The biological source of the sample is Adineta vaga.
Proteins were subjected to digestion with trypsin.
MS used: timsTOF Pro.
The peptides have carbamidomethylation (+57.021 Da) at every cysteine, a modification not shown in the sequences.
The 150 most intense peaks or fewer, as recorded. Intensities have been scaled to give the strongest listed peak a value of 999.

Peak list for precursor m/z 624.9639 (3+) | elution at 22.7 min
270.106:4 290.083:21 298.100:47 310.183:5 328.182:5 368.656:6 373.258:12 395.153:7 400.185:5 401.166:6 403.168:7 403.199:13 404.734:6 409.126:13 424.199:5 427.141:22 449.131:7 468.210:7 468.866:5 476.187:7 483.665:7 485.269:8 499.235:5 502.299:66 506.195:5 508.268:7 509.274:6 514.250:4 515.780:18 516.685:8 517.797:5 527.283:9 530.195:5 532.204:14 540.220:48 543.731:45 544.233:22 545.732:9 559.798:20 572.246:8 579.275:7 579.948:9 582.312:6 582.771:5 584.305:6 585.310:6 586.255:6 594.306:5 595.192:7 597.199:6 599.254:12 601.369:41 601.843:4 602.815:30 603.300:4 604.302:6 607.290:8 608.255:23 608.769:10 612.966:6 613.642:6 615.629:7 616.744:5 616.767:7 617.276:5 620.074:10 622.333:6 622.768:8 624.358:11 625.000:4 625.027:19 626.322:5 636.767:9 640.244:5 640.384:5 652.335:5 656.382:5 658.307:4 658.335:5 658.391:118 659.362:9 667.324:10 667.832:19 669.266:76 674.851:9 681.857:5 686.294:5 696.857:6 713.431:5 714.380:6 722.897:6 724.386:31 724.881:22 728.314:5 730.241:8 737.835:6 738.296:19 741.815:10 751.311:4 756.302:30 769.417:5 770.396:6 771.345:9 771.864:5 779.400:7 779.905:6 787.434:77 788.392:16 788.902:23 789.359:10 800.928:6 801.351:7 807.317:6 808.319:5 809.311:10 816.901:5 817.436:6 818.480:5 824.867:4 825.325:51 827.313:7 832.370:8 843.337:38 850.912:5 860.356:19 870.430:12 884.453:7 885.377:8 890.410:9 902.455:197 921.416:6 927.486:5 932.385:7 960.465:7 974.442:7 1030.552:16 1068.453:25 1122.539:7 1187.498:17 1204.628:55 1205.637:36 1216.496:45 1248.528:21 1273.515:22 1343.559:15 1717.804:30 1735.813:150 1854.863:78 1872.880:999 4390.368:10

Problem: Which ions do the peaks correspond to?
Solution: 373.258 (y3 +VVR), 502.299 (y4 +E), 601.369 (y5 +V), 658.391 (y6 +G), 787.434 (y7 +E), 902.455 (y8 +D), 1030.552 (y9 +K), 515.780 (y9++), 1204.628 (y11 +SS), 602.815 (y11++), 667.324 (y12++ +E), 788.392 (y14++ +EI), 1735.813 (y15 +C), 579.275 (y15+++), 298.100 (b2 +HC), 427.141 (b3 +E), 540.220 (b4 +I), 669.266 (b5 +E), 756.302 (b6 +S), 843.337 (b7 +S), 543.731 (b9++ +KD), 608.255 (b10++ +E), 636.767 (b11++ +G), 686.294 (b12++ +V), 485.269 (y4-NH3), 640.384 (y6-H2O), 769.417 (y7-H2O), 770.396 (y7-NH3), 884.453 (y8-H2O), 594.306 (y11-NH3++), 658.335 (y12-H2O++), 779.400 (y14-H2O++), 1717.804 (y15-H2O), 409.126 (b3-H2O), 738.296 (b6-H2O), 825.325 (b7-H2O), 1068.453 (b9-H2O), 599.254 (b10-H2O++), 741.815 (b13-H2O++), 270.106 (a2), 1872.880 (precursor), 290.083 (CE internal), 401.166 (DEGV internal), 403.168 (CEI internal), 544.233 (b9++ 13C), 779.905 (y14-H2O++ 13C), 1205.637 (y11 13C)

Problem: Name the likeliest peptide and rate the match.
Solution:
* HCEIESSKDEGVEVVR (confidence 99%)